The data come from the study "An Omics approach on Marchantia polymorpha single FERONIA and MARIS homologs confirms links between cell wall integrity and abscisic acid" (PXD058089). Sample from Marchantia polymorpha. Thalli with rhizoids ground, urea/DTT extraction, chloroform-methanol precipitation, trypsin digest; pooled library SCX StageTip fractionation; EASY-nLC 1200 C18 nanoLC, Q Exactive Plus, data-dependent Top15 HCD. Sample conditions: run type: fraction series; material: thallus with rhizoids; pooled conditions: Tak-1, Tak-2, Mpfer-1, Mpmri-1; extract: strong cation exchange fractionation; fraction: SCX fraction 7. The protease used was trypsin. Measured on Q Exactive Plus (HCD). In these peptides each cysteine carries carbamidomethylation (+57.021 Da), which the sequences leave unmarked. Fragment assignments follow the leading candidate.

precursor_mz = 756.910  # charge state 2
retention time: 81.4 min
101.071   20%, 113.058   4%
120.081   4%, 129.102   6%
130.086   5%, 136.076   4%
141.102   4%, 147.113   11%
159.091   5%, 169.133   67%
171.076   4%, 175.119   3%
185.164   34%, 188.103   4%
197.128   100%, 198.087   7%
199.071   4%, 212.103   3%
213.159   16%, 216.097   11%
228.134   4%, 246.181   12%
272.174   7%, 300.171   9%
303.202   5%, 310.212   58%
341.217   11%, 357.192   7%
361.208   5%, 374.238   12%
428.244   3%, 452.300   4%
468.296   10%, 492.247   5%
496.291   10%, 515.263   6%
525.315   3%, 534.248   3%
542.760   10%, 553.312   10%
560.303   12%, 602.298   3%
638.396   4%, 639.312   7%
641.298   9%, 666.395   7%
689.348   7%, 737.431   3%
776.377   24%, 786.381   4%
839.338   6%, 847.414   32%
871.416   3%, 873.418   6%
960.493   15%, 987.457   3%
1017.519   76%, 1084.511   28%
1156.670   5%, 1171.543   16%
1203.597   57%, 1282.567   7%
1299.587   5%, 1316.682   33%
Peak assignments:
ion	m/z
y_1	147.113
y_2	246.181
y_3	303.202
y_4	374.238
y_6	560.303
y_7	689.348
y_8	776.377
y_9	847.414
y_10	960.493
y_11	1017.519
y_12	1203.597
y_12++	602.298
y_13	1316.682
b_2	197.128
b_3	310.212
b_4	496.291
b_5	553.312
b_6	666.395
b_7	737.431
y_1-H2O	129.102
y_1-NH3	130.086
a_2	169.133
a_4	468.296
a_5	525.315
internal VL-CO	185.164
internal VL	213.159
internal AGV	228.134
internal LW-CO	272.174
internal LW	300.171
internal LWG	357.192
imm(W)	159.091
Sequence: PVLWGLASEGEAGVK [almost certain, 99%]
Elemental formula: C69H109N17O21
Observed mass: 1511.805 Da